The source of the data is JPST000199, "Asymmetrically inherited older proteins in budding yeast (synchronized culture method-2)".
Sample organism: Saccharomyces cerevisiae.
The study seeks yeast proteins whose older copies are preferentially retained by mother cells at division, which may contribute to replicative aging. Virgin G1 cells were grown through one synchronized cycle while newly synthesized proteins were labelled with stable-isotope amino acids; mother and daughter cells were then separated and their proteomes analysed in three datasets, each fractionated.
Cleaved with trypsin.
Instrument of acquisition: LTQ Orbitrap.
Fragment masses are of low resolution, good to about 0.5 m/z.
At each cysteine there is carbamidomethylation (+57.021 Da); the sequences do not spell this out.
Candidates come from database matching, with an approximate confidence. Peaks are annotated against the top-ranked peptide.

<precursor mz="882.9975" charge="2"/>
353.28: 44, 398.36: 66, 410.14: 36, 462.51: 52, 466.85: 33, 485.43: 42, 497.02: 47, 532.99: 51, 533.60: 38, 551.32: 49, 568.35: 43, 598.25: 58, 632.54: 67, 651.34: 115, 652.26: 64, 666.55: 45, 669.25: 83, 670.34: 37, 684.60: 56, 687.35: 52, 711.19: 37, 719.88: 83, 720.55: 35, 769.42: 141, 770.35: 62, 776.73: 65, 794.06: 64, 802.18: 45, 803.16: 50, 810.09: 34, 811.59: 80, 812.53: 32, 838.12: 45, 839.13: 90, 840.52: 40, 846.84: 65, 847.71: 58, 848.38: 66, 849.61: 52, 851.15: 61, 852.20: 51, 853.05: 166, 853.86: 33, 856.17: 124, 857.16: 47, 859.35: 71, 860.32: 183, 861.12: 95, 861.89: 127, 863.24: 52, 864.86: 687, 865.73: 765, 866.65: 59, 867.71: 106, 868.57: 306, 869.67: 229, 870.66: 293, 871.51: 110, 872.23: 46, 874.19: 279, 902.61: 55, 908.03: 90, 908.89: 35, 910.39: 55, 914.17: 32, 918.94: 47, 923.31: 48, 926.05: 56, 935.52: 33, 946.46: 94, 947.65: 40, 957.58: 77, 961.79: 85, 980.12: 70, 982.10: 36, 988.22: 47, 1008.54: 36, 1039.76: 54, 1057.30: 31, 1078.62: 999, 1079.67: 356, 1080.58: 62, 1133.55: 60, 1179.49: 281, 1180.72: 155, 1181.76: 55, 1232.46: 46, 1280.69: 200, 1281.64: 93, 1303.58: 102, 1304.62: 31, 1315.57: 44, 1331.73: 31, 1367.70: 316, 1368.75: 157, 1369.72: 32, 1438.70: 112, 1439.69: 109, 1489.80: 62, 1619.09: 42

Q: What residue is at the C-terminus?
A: K (lysine).

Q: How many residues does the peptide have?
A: A total of 18 residues.

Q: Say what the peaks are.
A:
b7-H2O: 568.35
b8-H2O: 669.25
b8: 687.35
y14^2: 719.88
y7: 769.42
y7+i: 770.35
y8: 868.57
precursor-H2O^2: 874.19
y10: 1078.62
y10+i: 1079.67
b12: 1133.55
y12: 1280.69
y12+i: 1281.64
b14: 1303.58
b14+i: 1304.62
y13: 1367.70
y13+i: 1368.75
y14: 1438.70
y14+i: 1439.69
b16: 1489.80

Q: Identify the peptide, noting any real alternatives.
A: AAALASTTPLVHVASVEK
Match probability: 0.99